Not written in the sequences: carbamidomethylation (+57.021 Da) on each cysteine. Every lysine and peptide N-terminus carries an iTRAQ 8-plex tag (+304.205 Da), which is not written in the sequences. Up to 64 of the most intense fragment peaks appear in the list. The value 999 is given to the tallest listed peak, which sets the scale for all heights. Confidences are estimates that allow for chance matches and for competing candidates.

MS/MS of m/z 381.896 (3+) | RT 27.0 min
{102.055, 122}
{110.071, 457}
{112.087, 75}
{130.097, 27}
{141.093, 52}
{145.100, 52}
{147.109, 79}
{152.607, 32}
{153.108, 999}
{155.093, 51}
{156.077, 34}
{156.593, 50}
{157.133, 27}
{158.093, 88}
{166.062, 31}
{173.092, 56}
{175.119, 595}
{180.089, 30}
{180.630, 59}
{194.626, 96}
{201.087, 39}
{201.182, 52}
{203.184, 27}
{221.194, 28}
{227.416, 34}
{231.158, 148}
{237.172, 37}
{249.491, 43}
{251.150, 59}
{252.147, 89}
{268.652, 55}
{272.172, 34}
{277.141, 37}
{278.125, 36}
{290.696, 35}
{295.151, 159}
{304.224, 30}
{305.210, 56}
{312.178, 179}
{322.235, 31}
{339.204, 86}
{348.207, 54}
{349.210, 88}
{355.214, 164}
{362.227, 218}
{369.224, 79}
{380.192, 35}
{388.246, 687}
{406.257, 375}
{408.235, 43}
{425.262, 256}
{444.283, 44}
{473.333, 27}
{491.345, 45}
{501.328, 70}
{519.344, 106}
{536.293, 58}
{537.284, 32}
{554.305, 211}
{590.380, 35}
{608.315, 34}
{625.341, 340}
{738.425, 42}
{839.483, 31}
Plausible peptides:
#1 TIAELHR, leaning
#2 TIAEIHR, doubtful
These differ only by I and L, which have the same mass.
Observed mass: 1142.666 Da
Labelled peaks under the best match: 175.119: y1 | 312.178: y2 | 156.593: y2++ | 425.262: y3 | 554.305: y4 | 625.341: y5 | 738.425: y6 | 406.257: b1 | 519.344: b2 | 590.380: b3 | 158.093: y1-NH3 | 295.151: y2-NH3 | 408.235: y3-NH3 | 536.293: y4-H2O | 268.652: y4-H2O++ | 608.315: y5-NH3 | 491.345: a2 | 173.092: int AE-CO | 201.087: int AE | 251.150: int LH | 380.192: int ELH | 102.055: Imm-E | 110.071: Imm-H | 112.087: Imm-R-NH3 | 305.210: whole tag

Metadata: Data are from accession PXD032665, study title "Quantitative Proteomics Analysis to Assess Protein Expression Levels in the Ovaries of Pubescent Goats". Sample species: Capra hircus. Sample conditions: strain: Anhui white goat; material: ovary; itraq mix: prepubertal and pubertal ovaries. The proteins underwent trypsin digestion. Acquired on Q Exactive HF.